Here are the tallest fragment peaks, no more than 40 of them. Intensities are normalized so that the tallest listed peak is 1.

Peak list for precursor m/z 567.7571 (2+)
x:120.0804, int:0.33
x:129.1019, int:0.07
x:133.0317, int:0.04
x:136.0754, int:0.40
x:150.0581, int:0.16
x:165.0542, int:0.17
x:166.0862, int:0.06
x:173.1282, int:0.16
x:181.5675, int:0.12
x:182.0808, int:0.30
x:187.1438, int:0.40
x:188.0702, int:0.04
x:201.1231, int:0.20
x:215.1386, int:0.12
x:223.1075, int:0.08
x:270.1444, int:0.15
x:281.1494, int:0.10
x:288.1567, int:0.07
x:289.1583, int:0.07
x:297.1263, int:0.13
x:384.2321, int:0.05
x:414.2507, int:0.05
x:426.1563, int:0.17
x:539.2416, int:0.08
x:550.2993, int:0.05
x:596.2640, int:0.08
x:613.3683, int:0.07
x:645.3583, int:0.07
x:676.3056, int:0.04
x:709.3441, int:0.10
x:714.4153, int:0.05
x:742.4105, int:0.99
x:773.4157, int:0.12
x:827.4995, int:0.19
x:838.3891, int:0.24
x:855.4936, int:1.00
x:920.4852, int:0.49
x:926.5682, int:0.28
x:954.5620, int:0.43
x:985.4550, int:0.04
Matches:
1. C[+57.0215]QHIGLEFM (high)
Modified residues: carbamidomethylation on C1
Mass error: -0.1 ppm
Intensity explained: 17%
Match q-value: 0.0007
Protein's organism: Homo sapiens
Neutral mass: 1133.500 Da
Termini: one end was not made by the enzyme
Explained peaks:
150.06  y1
297.13  y2
426.16  b3
539.24  b4
596.26  b5
709.34  b6
838.39  b7
985.46  b8
120.08  imm F

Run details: This sample is of Homo sapiens origin. Digestion protease: chymotrypsin. The peptide ions were fragmented by HCD; the mass spectrometer was Orbitrap Eclipse.